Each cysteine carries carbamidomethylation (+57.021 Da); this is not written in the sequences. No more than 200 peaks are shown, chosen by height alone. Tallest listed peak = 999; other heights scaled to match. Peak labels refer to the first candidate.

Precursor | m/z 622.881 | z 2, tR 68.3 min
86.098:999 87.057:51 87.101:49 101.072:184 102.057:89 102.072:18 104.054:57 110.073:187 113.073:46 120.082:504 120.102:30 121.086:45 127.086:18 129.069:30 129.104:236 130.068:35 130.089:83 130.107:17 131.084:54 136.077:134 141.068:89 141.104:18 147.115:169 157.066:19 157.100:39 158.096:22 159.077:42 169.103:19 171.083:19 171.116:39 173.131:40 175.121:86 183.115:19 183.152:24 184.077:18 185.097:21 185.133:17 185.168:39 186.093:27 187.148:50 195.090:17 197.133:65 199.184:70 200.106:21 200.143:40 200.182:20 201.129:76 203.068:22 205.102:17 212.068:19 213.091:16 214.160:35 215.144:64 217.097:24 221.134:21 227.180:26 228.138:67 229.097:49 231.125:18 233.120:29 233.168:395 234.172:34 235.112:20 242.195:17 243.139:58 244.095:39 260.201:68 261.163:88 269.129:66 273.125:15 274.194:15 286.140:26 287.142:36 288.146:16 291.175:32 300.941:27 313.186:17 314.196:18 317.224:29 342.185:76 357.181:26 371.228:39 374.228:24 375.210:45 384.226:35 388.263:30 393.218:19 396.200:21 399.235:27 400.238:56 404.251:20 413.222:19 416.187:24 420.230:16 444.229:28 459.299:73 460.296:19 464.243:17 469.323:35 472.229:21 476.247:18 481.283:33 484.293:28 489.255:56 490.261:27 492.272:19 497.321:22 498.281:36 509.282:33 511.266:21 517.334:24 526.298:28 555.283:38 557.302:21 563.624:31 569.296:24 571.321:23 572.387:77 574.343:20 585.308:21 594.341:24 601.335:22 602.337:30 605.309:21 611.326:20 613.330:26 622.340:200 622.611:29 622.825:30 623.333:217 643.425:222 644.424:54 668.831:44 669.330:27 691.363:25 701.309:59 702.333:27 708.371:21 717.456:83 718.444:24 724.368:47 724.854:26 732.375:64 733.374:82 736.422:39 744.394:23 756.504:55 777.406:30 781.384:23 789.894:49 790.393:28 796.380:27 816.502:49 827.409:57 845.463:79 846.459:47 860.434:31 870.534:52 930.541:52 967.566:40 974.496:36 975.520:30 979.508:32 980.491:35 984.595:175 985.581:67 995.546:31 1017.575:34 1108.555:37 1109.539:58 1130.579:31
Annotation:
86.098 → imm(L/I)
120.082 → imm(F)
233.168 → a2
129.104 → y1-H2O
643.425 → y6
101.072 → imm(Q)
984.595 → y9
147.115 → y1
261.163 → b2
130.089 → y1-NH3
572.387 → y5
342.185 → internal INN
459.299 → y4
260.201 → y2
228.138 → internal IN
489.255 → b4
756.504 → y7
644.424 → y6 isotope
87.057 → imm(N)
229.097 → internal NN
87.101 → imm(L/I) isotope
121.086 → imm(F) isotope
375.210 → b3
967.566 → y9-NH3
200.143 → internal IN-CO
371.228 → y3-NH3
234.172 → a2 isotope
602.337 → b5
388.263 → y3
484.293 → y9-NH3++
490.261 → b4 isotope
585.308 → b5-NH3
200.106 → internal AQ
472.229 → b4-NH3
574.343 → a5
413.222 → internal NNIA
130.107 → y1-H2O isotope
185.133 → internal IA
Interpretation: FINNIALAQIK
Confidence: firm
PTMs: none; Chemical formula: C58H97N15O15; Intensity explained: 45%; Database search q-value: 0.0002; Protein match: Leucine-rich PPR motif-containing protein, mitochondrial (LRPPRC, P42704); Location: 1179-1189; Organism: Homo sapiens; Measured neutral mass: 1243.747 Da; Termini: one end was not made by the enzyme

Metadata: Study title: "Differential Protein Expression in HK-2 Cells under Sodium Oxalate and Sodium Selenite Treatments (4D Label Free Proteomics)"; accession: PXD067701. Organism of origin: Homo sapiens. Experimental condition: strain: HK-2; material: cells; treatment: sodium oxalate. The sample was digested using trypsin. How were the spectra acquired? On Q Exactive, using HCD.